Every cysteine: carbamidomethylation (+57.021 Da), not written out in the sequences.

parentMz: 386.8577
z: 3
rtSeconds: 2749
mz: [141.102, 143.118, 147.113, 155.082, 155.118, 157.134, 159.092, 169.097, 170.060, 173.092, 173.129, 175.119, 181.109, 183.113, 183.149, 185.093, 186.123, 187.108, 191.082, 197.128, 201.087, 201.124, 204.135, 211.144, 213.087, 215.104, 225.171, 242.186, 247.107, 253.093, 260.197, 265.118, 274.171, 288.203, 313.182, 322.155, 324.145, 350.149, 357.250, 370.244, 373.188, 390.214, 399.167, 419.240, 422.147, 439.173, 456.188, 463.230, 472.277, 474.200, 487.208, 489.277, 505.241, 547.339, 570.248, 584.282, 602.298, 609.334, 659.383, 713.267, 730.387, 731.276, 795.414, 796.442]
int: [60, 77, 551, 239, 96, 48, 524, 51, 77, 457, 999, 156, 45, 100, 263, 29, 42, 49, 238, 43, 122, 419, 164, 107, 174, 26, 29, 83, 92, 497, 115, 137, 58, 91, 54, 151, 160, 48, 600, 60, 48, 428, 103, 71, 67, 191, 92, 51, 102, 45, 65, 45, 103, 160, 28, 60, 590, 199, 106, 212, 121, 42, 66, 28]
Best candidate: AEYWHDPIK
ID confidence: 0.99
Mods: none
Elemental formula: C55H75N13O15
Calculated mass: 1157.5506 Da
Error: +0.6 ppm
Share of listed intensity explained: 31%
Cleavages seen: 7 of 8
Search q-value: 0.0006
Specificity: one end was not made by the enzyme
Fragment ions: 147.113 y1; 159.092 W immonium; 173.092 a2; 201.087 b2; 242.186 y2-H2O; 260.197 y2; 350.149 internal HDP; 357.250 y3; 439.173 internal WHD; 463.230 internal HDPI; 472.277 y4; 487.208 internal YWH; 609.334 y5; 795.414 y6

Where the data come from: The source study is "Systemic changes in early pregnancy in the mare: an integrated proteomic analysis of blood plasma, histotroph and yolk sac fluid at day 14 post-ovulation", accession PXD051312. The sample originates from Equus caballus. The proteins underwent trypsin digestion. Fragmented using HCD.